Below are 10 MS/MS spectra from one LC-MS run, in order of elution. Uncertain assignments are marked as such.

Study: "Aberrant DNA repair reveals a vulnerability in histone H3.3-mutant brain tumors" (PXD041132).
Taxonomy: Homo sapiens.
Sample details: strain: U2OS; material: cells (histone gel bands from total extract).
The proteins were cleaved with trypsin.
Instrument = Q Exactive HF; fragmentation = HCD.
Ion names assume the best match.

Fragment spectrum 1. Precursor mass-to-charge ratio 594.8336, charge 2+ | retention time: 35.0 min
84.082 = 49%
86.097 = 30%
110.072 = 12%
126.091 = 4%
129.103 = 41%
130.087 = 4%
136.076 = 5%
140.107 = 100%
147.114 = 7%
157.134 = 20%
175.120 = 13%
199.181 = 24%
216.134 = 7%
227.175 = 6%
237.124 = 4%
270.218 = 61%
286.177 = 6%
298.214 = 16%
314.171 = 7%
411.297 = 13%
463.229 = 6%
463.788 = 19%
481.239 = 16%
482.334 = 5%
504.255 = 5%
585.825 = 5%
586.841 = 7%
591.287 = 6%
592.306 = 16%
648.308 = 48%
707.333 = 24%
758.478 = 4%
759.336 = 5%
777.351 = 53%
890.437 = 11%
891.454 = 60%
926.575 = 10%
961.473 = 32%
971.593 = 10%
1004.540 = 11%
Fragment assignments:
| m/z | ion |
|---|---|
| 86.097 | imm. L/I |
| 157.134 | a1 |
| 175.120 | y1 |
| 270.218 | a2 |
| 298.214 | b2 |
| 482.334 | b3 |
| 585.825 | precursor-18^2+ |
| 592.306 | y6 |
| 707.333 | y7 |
| 891.454 | y8 |
| 1004.540 | y9 |
Candidates:
  K[Propionyl]IK[Propionyl]DSTAASR [85%]
Precursor error: +1.4 ppm | Share of listed intensity explained: 33% | Organism: Homo sapiens | Measured neutral mass: 1187.653 Da

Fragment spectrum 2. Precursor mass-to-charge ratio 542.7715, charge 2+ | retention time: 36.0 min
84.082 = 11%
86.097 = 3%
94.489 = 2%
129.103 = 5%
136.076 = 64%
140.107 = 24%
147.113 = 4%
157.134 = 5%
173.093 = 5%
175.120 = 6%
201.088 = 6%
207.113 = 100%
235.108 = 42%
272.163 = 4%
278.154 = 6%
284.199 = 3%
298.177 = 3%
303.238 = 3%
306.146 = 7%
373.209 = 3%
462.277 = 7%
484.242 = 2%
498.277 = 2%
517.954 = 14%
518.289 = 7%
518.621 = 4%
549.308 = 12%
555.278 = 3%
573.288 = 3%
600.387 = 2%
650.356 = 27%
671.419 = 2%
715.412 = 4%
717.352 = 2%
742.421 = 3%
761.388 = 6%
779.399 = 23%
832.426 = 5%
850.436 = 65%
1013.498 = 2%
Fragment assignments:
| m/z | ion |
|---|---|
| 84.082 | imm. K-17 |
| 129.103 | y1-18 |
| 136.076 | imm. Y |
| 147.113 | y1 |
| 173.093 | internal-AE-28 |
| 201.088 | internal-AE |
| 207.113 | a2 |
| 235.108 | b2 |
| 272.163 | internal-SK[Propionyl] |
| 278.154 | y2 |
| 306.146 | b3 |
| 373.209 | internal-TSK[Propionyl] |
| 462.277 | y3 |
| 549.308 | y4 |
| 650.356 | y5 |
| 761.388 | y6-18 |
| 779.399 | y6 |
| 832.426 | y7-18 |
| 850.436 | y7 |
| 1013.498 | y8 |
Candidates:
  AYAETSK[Propionyl]MK [90%]
Precursor error: +1.3 ppm | Share of listed intensity explained: 81% | Organism: Homo sapiens | Measured neutral mass: 1083.528 Da

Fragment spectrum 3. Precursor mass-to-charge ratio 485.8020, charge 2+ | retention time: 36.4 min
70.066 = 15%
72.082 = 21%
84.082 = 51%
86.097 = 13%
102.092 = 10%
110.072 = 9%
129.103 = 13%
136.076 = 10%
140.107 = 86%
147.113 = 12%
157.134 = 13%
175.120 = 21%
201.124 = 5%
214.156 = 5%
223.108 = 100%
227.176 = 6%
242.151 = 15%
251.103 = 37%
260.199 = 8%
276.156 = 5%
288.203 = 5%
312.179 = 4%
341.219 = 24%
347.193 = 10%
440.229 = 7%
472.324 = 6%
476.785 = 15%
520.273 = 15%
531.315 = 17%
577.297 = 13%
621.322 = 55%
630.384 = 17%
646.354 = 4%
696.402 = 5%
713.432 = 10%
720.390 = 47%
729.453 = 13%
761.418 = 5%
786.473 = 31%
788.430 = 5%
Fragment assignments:
| m/z | ion |
|---|---|
| 72.082 | imm. V |
| 84.082 | imm. K-17 |
| 129.103 | y1-18 |
| 147.113 | y1 |
| 157.134 | a1 |
| 214.156 | a2 |
| 242.151 | b2 |
| 276.156 | y2 |
| 341.219 | b3 |
| 347.193 | y3 |
| 531.315 | y4 |
| 630.384 | y5 |
| 729.453 | y6 |
| 786.473 | y7 |
Candidates:
  K[Propionyl]GVVK[Propionyl]AEK [90%]
Precursor error: +3.7 ppm | Share of listed intensity explained: 32% | Measured neutral mass: 969.589 Da

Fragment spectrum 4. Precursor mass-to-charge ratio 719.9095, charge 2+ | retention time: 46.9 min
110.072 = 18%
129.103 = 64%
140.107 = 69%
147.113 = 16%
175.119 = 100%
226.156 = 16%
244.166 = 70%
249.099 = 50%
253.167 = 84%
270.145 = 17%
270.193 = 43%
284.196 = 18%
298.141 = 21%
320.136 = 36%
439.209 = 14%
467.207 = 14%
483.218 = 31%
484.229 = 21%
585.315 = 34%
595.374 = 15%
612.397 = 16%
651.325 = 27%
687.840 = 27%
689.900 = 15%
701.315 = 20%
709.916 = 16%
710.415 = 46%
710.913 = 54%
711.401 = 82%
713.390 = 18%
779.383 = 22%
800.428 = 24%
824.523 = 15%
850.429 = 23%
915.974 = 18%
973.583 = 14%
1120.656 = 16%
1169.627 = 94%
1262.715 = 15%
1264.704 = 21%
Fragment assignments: no assignments
Candidates: none found
Measured neutral mass: 1437.804 Da

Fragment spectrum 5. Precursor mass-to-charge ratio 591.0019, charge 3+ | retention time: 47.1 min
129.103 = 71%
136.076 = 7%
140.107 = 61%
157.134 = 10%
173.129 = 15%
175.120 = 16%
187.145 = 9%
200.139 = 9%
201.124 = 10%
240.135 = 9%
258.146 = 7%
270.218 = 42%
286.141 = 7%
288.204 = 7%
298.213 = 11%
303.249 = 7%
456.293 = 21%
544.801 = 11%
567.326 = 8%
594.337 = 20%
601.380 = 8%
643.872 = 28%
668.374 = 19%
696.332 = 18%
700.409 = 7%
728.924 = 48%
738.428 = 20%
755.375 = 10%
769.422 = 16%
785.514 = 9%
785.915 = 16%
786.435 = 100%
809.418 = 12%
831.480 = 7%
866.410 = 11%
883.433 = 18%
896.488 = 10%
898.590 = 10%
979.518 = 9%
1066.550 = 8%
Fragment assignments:
| m/z | ion |
|---|---|
| 175.120 | y1 |
| 200.139 | b2 |
| 286.141 | internal-DGL |
| 544.801 | y9^2+ |
| 567.326 | y15^3+ |
| 594.337 | y10^2+ |
| 643.872 | y11^2+ |
| 700.409 | y12^2+ |
| 728.924 | y13^2+ |
| 786.435 | y14^2+ |
Candidates:
  AKDGLVVFGK[Propionyl]NSARPR [35%]
Measured neutral mass: 1769.984 Da

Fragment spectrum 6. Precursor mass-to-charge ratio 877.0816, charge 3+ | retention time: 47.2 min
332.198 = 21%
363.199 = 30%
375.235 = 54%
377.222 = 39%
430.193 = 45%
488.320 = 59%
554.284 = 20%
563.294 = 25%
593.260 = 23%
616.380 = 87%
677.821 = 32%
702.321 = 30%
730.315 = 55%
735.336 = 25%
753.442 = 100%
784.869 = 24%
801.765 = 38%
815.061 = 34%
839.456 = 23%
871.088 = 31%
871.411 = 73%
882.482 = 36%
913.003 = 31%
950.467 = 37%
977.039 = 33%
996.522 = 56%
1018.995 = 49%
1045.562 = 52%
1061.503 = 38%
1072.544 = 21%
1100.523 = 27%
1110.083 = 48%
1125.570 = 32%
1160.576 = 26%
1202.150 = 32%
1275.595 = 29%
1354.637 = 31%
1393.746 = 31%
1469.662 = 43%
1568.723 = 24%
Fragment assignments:
| m/z | ion |
|---|---|
| 332.198 | internal-FK[Propionyl] |
| 375.235 | y3 |
| 377.222 | y6^2+ |
| 430.193 | b4 |
| 488.320 | y4 |
| 554.284 | y9-18^2+ |
| 563.294 | y9^2+ |
| 593.260 | b5 |
| 616.380 | y5 |
| 677.821 | y11^2+ |
| 702.321 | a6 |
| 730.315 | b6 |
| 735.336 | y12^2+ |
| 753.442 | y6 |
| 784.869 | y13^2+ |
| 815.061 | y19^3+ |
| 871.088 | precursor-18^3+ |
| 871.411 | precursor-17^3+ |
| 882.482 | y7 |
| 950.467 | y15^2+ |
| 996.522 | y8 |
| 1018.995 | y16^2+ |
| 1061.503 | b8 |
| 1100.523 | y17^2+ |
| 1125.570 | y9 |
| 1160.576 | b9 |
| 1275.595 | b10 |
| 1354.637 | y11 |
| 1469.662 | y12 |
| 1568.723 | y13 |
Candidates:
  ADKDYHFK[Propionyl]VDNDENEHQLSLR [85%]
Precursor error: +1.0 ppm | Share of listed intensity explained: 78% | Organism: Homo sapiens | Measured neutral mass: 2628.223 Da

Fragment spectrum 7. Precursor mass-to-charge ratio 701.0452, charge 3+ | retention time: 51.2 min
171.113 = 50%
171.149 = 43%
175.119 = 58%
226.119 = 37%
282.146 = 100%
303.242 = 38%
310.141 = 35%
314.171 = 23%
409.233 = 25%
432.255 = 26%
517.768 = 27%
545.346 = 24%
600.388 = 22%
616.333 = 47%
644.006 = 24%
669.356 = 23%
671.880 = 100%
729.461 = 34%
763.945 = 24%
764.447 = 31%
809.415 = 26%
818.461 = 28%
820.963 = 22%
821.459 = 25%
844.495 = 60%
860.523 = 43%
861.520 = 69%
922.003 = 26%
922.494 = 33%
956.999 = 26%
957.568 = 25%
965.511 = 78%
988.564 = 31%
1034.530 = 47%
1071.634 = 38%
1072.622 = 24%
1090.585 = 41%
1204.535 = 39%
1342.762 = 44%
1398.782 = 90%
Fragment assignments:
| m/z | ion |
|---|---|
| 171.113 | b2 |
| 175.119 | y1 |
| 432.255 | y3 |
| 545.346 | y4 |
| 644.006 | y16^3+ |
| 729.461 | y5 |
| 763.945 | y12^2+ |
| 764.447 | y12^2+ isotope |
| 820.963 | y13^2+ |
| 821.459 | y13^2+ isotope |
| 844.495 | y6 |
| 922.003 | y15^2+ |
| 956.999 | y16-17^2+ |
| 957.568 | y7 |
| 965.511 | y16^2+ |
| 1071.634 | y8 |
| 1398.782 | y11 |
Candidates:
  GLSSDNKPMVNLDK[Propionyl]LKER with an M+1 precursor [90%]
Share of listed intensity explained: 41% | Organism: Homo sapiens | Measured neutral mass: 2100.114 Da (M+1 peak)

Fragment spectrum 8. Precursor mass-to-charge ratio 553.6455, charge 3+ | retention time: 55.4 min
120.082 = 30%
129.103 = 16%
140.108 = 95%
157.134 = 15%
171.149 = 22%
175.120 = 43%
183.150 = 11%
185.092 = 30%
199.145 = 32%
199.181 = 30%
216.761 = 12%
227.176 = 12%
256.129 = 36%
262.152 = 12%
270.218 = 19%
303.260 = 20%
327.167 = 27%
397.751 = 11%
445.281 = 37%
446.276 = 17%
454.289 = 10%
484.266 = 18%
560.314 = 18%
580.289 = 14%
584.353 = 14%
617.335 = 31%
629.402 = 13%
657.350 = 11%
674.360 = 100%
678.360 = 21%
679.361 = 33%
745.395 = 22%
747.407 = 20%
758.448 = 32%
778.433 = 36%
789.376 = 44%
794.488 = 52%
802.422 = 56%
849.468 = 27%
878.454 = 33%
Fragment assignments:
| m/z | ion |
|---|---|
| 120.082 | imm. F |
| 175.120 | y1 |
| 262.152 | y2 |
| 445.281 | b3 |
| 446.276 | y3 |
| 560.314 | y4 |
| 617.335 | y5 |
| 629.402 | b5 |
| 674.360 | y6 |
| 745.395 | y7 |
| 758.448 | b6 |
| 802.422 | y8 |
Candidates:
  FLK[Propionyl]IAEVGAGGNK[Propionyl]SR [90%]
Precursor error: -0.3 ppm | Share of listed intensity explained: 36% | Organism: Homo sapiens | Measured neutral mass: 1657.915 Da

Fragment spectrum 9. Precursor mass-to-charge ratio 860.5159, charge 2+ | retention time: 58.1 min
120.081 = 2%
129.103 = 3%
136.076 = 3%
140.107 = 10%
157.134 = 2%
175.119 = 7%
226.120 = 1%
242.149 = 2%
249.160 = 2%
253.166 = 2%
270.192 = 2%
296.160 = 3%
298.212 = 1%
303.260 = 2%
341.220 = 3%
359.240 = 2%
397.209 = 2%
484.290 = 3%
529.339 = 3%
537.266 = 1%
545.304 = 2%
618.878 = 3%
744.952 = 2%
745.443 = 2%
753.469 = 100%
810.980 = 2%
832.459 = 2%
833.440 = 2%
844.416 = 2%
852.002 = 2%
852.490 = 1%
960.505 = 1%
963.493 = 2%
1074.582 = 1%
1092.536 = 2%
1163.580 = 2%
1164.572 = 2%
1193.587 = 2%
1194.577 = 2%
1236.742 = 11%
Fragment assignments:
| m/z | ion |
|---|---|
| 175.119 | y1 |
| 226.120 | internal-PQ |
| 242.149 | internal-QL |
| 270.192 | internal-IR |
| 298.212 | internal-LK[Propionyl] |
| 484.290 | b4 |
| 618.878 | y10^2+ |
| 744.952 | y12-17^2+ |
| 753.469 | y12^2+ |
| 810.980 | y13^2+ |
| 852.002 | precursor-17^2+ |
| 1236.742 | y10 |
Candidates:
  VDIRPQLLK[Propionyl]NALQR [35%]
Measured neutral mass: 1719.017 Da

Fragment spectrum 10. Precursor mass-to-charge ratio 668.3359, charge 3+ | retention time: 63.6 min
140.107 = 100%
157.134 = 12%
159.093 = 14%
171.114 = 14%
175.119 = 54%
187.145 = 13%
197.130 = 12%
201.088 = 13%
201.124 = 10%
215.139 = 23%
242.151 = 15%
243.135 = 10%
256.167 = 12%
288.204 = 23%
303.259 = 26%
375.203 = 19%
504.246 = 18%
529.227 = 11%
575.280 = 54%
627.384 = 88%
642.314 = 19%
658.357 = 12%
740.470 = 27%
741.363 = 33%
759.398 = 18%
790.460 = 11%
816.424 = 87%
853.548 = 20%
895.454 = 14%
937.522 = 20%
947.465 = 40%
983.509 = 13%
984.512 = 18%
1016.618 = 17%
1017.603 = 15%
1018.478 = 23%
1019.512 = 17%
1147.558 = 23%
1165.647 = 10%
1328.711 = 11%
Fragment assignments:
| m/z | ion |
|---|---|
| 171.114 | b2 |
| 175.119 | y1 |
| 242.151 | internal-AAV |
| 375.203 | y3 |
| 504.246 | y4 |
| 575.280 | y5 |
| 642.314 | b7 |
| 759.398 | y6 |
| 816.424 | y7 |
| 947.465 | y8 |
| 983.509 | b10 |
| 984.512 | b10 isotope |
| 1147.558 | y10 |
Candidates:
  IGEAEAAVIEAMGK[Propionyl]AEAER with an M+2 precursor [90%]
Share of listed intensity explained: 40% | Organism: Homo sapiens | Measured neutral mass: 2001.986 Da (M+2 peak)